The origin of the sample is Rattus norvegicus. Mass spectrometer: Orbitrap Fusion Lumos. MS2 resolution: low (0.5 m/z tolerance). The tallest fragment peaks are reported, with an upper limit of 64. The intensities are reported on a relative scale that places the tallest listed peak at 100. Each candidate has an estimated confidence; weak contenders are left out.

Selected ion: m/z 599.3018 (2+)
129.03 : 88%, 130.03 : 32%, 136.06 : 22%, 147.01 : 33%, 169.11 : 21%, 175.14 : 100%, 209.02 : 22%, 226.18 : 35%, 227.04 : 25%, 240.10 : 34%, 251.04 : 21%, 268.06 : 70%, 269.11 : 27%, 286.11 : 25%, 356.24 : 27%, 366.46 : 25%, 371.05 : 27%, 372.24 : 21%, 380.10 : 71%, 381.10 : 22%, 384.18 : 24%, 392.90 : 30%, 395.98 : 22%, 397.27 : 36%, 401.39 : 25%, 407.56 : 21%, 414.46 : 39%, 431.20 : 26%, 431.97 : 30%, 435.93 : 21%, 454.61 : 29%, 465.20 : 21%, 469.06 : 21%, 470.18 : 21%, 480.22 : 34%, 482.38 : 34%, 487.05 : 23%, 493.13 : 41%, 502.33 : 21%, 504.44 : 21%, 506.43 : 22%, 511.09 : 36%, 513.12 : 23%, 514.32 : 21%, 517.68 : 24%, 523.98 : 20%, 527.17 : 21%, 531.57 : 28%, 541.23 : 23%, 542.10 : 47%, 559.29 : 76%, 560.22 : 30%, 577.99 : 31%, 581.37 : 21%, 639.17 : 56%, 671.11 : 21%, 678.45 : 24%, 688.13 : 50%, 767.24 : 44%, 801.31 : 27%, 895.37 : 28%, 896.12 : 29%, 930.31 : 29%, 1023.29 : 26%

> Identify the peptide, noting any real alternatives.
(-17.03)-QRELEQQQR
How sure: very high, 99%
Other possibilities: none found

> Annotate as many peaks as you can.
y1 at 175.14; a2 at 240.10; b2-NH3 at 251.04; b2 at 268.06; y2-NH3 at 286.11; b3-NH3 at 380.10; b3-NH3 13C at 381.10; b3 at 397.27; y6 2+ at 401.39; y3 at 431.20; y4 at 559.29; y4 13C at 560.22; b5 at 639.17; y5 at 688.13; b6 at 767.24; y6 at 801.31; b7 at 895.37; y7 at 930.31; b8 at 1023.29

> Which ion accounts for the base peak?
Peak at m/z 175.14, assigned y1: the last residue (R), charge 1+.

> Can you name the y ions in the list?
y1, y3, y4, y5, y6 and y7.

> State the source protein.
Protein piccolo (Pclo, Q9JKS6), residues 1739 to 1747.

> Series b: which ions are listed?
b2, b3, b5, b6, b7 and b8.